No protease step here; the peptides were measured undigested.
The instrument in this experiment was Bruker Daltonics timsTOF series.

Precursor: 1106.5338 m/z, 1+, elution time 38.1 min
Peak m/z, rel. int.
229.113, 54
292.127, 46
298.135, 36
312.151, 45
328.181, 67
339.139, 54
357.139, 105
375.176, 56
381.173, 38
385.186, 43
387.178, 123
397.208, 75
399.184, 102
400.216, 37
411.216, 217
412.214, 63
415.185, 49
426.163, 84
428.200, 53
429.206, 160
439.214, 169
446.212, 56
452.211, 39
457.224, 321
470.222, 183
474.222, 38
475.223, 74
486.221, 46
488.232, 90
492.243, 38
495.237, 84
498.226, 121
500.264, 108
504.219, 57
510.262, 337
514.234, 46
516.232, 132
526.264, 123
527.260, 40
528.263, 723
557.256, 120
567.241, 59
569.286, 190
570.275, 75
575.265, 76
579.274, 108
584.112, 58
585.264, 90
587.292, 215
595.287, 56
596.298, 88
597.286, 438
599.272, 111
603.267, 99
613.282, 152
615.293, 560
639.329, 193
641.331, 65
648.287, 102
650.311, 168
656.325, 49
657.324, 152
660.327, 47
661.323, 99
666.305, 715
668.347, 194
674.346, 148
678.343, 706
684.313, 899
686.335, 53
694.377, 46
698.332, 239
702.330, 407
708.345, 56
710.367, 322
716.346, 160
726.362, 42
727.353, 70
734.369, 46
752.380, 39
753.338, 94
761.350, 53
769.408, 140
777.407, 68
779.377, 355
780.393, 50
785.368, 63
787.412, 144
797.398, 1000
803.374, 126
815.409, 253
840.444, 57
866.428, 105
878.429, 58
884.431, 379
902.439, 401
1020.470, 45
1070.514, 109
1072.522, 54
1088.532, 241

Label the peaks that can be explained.
292.127 y2 | 492.243 y4 | 579.274 y5 | 650.311 y6 | 878.429 y8 | 229.113 b2 | 328.181 b3 | 457.224 b4 | 528.263 b5 | 615.293 b6 | 702.330 b7 | 815.409 b8 | 902.439 b9 | 761.350 y7-H2O | 597.286 b6-H2O | 684.313 b7-H2O | 797.398 b8-H2O | 884.431 b9-H2O | 500.264 a5 | 587.292 a6 | 787.412 a8 | 1088.532 p-H2O

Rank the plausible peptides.
EVVEASSLSW (firm, 99%)

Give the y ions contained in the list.
y2, y4, y5, y6 and y8.